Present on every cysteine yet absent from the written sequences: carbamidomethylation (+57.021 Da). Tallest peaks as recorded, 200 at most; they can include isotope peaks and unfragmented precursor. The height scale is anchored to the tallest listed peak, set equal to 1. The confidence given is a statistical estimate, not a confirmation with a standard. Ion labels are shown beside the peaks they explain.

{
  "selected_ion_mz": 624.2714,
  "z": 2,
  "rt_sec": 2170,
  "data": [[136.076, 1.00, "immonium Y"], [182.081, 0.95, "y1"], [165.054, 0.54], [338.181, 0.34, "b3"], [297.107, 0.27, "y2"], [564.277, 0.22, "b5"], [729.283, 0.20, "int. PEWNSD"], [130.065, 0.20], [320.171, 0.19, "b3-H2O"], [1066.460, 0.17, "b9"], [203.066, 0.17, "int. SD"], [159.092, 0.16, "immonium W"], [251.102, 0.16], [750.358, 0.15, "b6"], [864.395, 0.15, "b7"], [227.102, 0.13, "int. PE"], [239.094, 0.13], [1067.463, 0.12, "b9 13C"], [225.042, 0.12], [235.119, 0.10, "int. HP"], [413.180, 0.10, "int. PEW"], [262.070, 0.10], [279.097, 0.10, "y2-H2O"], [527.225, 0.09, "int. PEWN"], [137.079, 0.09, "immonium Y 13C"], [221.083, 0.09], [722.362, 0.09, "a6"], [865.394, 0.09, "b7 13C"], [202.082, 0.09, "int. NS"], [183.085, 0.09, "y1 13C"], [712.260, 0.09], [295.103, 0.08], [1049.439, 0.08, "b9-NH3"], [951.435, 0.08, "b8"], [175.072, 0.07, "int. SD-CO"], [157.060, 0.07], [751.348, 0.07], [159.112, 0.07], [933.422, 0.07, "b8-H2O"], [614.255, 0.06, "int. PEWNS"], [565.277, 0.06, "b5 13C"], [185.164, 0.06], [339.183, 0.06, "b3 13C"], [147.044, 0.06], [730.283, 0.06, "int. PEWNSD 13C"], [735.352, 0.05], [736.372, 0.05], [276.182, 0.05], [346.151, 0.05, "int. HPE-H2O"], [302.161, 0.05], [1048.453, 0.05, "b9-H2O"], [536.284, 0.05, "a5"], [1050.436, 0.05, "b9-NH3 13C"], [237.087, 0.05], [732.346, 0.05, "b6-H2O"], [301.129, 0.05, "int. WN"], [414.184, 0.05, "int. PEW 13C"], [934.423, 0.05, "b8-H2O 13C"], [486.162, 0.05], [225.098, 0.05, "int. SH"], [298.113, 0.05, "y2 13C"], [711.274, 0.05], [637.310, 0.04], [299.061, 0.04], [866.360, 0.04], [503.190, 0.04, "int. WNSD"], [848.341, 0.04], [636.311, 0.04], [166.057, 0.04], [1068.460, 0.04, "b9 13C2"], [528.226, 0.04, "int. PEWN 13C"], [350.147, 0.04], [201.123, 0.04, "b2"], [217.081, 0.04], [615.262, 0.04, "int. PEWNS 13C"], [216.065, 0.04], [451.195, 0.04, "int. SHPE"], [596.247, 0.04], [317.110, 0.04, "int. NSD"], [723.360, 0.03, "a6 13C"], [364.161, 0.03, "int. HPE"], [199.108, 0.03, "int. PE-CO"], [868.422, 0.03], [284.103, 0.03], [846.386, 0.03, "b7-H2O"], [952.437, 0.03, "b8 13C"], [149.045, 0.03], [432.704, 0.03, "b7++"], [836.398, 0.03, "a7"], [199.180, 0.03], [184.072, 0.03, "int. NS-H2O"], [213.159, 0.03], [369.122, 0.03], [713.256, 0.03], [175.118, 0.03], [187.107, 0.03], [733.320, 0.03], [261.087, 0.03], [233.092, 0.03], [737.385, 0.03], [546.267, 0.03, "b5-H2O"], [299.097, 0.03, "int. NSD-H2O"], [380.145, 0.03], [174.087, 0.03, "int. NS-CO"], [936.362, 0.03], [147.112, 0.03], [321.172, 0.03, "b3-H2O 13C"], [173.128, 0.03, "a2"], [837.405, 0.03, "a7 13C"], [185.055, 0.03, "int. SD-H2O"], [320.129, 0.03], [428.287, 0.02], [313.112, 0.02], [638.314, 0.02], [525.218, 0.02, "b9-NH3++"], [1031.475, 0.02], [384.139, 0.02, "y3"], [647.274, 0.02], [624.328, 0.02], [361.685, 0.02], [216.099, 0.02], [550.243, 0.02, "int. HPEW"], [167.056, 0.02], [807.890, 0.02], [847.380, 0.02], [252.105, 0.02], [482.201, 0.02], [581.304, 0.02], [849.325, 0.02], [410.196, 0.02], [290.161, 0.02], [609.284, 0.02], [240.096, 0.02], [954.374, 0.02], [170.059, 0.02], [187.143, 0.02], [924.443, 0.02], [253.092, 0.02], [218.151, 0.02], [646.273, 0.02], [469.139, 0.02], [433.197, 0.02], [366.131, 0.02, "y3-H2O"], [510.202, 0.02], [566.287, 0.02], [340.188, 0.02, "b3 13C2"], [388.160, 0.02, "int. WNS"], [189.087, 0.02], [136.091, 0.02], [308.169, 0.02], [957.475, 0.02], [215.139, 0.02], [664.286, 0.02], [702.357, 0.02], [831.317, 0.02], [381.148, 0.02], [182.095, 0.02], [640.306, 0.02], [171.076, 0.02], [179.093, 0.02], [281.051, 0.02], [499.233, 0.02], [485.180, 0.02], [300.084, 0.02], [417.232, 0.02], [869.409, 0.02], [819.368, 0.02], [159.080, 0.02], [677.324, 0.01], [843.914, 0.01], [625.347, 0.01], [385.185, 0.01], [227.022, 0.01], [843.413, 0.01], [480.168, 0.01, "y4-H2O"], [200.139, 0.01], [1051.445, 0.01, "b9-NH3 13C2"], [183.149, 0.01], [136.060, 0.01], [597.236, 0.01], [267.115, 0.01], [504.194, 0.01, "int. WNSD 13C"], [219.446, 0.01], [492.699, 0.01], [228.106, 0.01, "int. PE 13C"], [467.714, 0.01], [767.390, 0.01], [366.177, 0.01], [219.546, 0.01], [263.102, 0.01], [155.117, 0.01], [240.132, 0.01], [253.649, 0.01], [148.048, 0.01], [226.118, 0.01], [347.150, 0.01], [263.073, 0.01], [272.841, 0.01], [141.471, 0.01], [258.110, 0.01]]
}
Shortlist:
* LSHPEWNSDY (very high)
Modifications: none; Chemical formula: C56H74N14O19; Calculated mass: 1246.5255 Da; Matched intensity: 61%; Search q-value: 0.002; Source protein: Collagen alpha-2(I) chain (Col1a2, Q01149); Taxon: Mus musculus; Cleavage: one end was not made by the enzyme; Stretches of unproven order: L1-S2, P4-E5

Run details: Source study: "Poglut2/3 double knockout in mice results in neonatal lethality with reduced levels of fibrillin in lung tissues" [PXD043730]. Sample: Mus musculus. The peptides result from digestion with trypsin. Spectra were recorded on Q Exactive using HCD fragmentation.